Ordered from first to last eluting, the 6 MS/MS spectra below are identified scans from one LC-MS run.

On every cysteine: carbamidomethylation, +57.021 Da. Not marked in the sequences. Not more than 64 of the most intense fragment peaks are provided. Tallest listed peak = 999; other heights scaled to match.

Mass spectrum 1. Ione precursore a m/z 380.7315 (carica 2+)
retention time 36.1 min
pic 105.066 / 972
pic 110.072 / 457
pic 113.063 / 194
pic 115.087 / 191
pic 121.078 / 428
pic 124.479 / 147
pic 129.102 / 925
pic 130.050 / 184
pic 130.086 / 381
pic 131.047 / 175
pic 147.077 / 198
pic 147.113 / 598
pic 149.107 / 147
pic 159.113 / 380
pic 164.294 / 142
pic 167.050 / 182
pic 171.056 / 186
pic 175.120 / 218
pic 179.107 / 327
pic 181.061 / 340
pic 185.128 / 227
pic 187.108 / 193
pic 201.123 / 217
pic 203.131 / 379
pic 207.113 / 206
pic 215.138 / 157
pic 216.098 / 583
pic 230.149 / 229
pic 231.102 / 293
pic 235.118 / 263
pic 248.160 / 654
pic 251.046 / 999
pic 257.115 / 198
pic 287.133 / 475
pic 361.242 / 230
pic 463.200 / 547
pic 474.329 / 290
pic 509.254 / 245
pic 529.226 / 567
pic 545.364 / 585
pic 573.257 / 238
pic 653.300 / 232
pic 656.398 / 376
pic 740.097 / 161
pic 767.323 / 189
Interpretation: SQAIITK (prob. 0.99)
Bonds covered: 5 of 6 | Protein match: Small ribosomal subunit protein uS4c (rps4, Q6YXP3) | Organism: Physcomitrium patens
Annotated peaks:
pic 105.066 / 972 [?]
pic 110.072 / 457 [?]
pic 113.063 / 194 [?]
pic 115.087 / 191 [?]
pic 121.078 / 428 [?]
pic 124.479 / 147 [?]
pic 129.102 / 925 [y1-H2O]
pic 130.050 / 184 [?]
pic 130.086 / 381 [y1-NH3]
pic 131.047 / 175 [?]
pic 147.077 / 198 [?]
pic 147.113 / 598 [y1]
pic 149.107 / 147 [?]
pic 159.113 / 380 [?]
pic 164.294 / 142 [?]
pic 167.050 / 182 [?]
pic 171.056 / 186 [?]
pic 175.120 / 218 [?]
pic 179.107 / 327 [?]
pic 181.061 / 340 [?]
pic 185.128 / 227 [?]
pic 187.108 / 193 [?]
pic 201.123 / 217 [?]
pic 203.131 / 379 [?]
pic 207.113 / 206 [?]
pic 215.138 / 157 [?]
pic 216.098 / 583 [b2]
pic 230.149 / 229 [y2-H2O]
pic 231.102 / 293 [?]
pic 235.118 / 263 [?]
pic 248.160 / 654 [y2]
pic 251.046 / 999 [?]
pic 257.115 / 198 [?]
pic 287.133 / 475 [b3]
pic 361.242 / 230 [y3]
pic 463.200 / 547 [?]
pic 474.329 / 290 [y4]
pic 509.254 / 245 [?]
pic 529.226 / 567 [?]
pic 545.364 / 585 [y5]
pic 573.257 / 238 [?]
pic 653.300 / 232 [?]
pic 656.398 / 376 [y6-NH3]
pic 740.097 / 161 [?]
pic 767.323 / 189 [?]

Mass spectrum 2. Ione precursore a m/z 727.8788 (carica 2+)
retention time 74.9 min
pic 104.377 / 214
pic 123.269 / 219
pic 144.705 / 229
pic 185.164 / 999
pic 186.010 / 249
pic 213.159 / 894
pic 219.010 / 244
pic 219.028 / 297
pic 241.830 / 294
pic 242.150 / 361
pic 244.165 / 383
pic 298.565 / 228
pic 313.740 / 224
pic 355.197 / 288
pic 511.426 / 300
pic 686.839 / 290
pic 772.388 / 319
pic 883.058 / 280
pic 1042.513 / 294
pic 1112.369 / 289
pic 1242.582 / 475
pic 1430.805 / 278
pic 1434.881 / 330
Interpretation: LVAEGNVAAQEEPK (prob. 0.90)
Bonds covered: 4 of 13 | Protein match: Uncharacterized protein (LOC112274277, A0A2K1IR35) | Organism: Physcomitrium patens
Annotated peaks:
pic 104.377 / 214 [?]
pic 123.269 / 219 [?]
pic 144.705 / 229 [?]
pic 185.164 / 999 [a2]
pic 186.010 / 249 [?]
pic 213.159 / 894 [b2]
pic 219.010 / 244 [?]
pic 219.028 / 297 [?]
pic 241.830 / 294 [?]
pic 242.150 / 361 [internal VAA]
pic 244.165 / 383 [y2]
pic 298.565 / 228 [?]
pic 313.740 / 224 [?]
pic 355.197 / 288 [y3-H2O]
pic 511.426 / 300 [?]
pic 686.839 / 290 [?]
pic 772.388 / 319 [y7]
pic 883.058 / 280 [?]
pic 1042.513 / 294 [y10]
pic 1112.369 / 289 [?]
pic 1242.582 / 475 [y12]
pic 1430.805 / 278 [?]
pic 1434.881 / 330 [?]

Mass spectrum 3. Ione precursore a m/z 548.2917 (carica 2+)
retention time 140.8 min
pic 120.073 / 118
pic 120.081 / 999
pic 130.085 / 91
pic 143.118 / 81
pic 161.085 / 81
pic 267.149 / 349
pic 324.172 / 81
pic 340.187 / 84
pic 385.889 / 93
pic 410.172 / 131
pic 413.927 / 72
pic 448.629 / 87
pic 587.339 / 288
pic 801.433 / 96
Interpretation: FFDVPLETK (prob. 0.90)
Bonds covered: 3 of 8 | Protein match: Fe2OG dioxygenase domain-containing protein (LOC112294501, A0A2K1J306) | Organism: Physcomitrium patens
Annotated peaks:
pic 120.073 / 118 [?]
pic 120.081 / 999 [Imm-F]
pic 130.085 / 91 [y1-NH3]
pic 143.118 / 81 [?]
pic 161.085 / 81 [?]
pic 267.149 / 349 [a2]
pic 324.172 / 81 [?]
pic 340.187 / 84 [internal PLE]
pic 385.889 / 93 [?]
pic 410.172 / 131 [b3]
pic 413.927 / 72 [?]
pic 448.629 / 87 [?]
pic 587.339 / 288 [y5]
pic 801.433 / 96 [y7]

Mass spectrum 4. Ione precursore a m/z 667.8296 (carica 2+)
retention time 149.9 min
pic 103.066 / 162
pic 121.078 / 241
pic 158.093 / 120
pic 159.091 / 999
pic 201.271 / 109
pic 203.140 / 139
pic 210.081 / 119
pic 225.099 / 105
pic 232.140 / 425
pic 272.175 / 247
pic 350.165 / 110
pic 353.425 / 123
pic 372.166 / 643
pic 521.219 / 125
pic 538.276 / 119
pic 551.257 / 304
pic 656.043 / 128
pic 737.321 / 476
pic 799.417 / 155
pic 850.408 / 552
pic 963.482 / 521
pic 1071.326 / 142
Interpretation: NAWIIADGFDGR (prob. 0.90)
Bonds covered: 5 of 11 | Protein match: Rhodanese domain-containing protein (LOC112279044, A0A2K1L285) | Organism: Physcomitrium patens
Annotated peaks:
pic 103.066 / 162 [?]
pic 121.078 / 241 [?]
pic 158.093 / 120 [a2]
pic 159.091 / 999 [Imm-W]
pic 201.271 / 109 [?]
pic 203.140 / 139 [?]
pic 210.081 / 119 [?]
pic 225.099 / 105 [?]
pic 232.140 / 425 [y2]
pic 272.175 / 247 [?]
pic 350.165 / 110 [?]
pic 353.425 / 123 [?]
pic 372.166 / 643 [b3]
pic 521.219 / 125 [?]
pic 538.276 / 119 [?]
pic 551.257 / 304 [y5]
pic 656.043 / 128 [?]
pic 737.321 / 476 [y7]
pic 799.417 / 155 [?]
pic 850.408 / 552 [y8]
pic 963.482 / 521 [y9]
pic 1071.326 / 142 [?]

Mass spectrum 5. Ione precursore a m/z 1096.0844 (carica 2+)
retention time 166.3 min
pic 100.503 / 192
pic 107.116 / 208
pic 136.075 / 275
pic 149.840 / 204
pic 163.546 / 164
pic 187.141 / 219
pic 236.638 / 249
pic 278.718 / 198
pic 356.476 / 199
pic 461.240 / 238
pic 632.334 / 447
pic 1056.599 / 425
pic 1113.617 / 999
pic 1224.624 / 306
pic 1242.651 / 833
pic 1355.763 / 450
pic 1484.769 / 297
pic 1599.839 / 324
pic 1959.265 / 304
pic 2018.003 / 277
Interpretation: LTYTLDEIEGPLTISNGNLK (prob. 0.90)
Bonds covered: 7 of 19 | Protein match: 33 kDa subunit of oxygen evolving system of photosystem II (LOC112290635, A0A2K1JMQ6) | Organism: Physcomitrium patens
Annotated peaks:
pic 100.503 / 192 [?]
pic 107.116 / 208 [?]
pic 136.075 / 275 [Imm-Y]
pic 149.840 / 204 [?]
pic 163.546 / 164 [?]
pic 187.141 / 219 [a2]
pic 236.638 / 249 [?]
pic 278.718 / 198 [?]
pic 356.476 / 199 [?]
pic 461.240 / 238 [b4-H2O]
pic 632.334 / 447 [y6]
pic 1056.599 / 425 [y10]
pic 1113.617 / 999 [y11]
pic 1224.624 / 306 [?]
pic 1242.651 / 833 [y12]
pic 1355.763 / 450 [y13]
pic 1484.769 / 297 [y14]
pic 1599.839 / 324 [y15]
pic 1959.265 / 304 [?]
pic 2018.003 / 277 [?]

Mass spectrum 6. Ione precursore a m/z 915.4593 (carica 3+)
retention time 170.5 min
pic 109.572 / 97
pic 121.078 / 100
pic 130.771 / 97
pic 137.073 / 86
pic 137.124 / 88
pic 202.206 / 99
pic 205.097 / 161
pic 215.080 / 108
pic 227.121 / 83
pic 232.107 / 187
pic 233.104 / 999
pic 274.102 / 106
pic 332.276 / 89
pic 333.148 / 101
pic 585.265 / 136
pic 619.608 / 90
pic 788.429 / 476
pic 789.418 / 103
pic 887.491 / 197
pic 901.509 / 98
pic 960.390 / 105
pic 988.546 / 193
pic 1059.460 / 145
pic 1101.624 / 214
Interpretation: GSEVTEGGENVPMENLLTVGQEVTVR (prob. 0.90)
Bonds covered: 7 of 25
Annotated peaks:
pic 109.572 / 97 [?]
pic 121.078 / 100 [?]
pic 130.771 / 97 [?]
pic 137.073 / 86 [?]
pic 137.124 / 88 [?]
pic 202.206 / 99 [?]
pic 205.097 / 161 [?]
pic 215.080 / 108 [?]
pic 227.121 / 83 [?]
pic 232.107 / 187 [?]
pic 233.104 / 999 [?]
pic 274.102 / 106 [b3]
pic 332.276 / 89 [?]
pic 333.148 / 101 [?]
pic 585.265 / 136 [?]
pic 619.608 / 90 [?]
pic 788.429 / 476 [y7]
pic 789.418 / 103 [?]
pic 887.491 / 197 [y8]
pic 901.509 / 98 [?]
pic 960.390 / 105 [b10]
pic 988.546 / 193 [y9]
pic 1059.460 / 145 [b11]
pic 1101.624 / 214 [y10]

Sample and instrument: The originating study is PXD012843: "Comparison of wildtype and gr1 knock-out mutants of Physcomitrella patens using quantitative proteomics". This sample is of Physcomitrium patens origin. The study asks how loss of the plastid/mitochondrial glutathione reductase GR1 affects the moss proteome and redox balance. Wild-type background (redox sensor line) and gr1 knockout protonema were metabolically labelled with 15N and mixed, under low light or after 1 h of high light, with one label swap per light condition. Sample conditions: material: protonema; treatment: low light; mixed genotypes: wild type background (plastid roGFP2 sensor line) and gr1 knockout. enzyme=trypsin. Spectra from Q Exactive, fragmentation method HCD.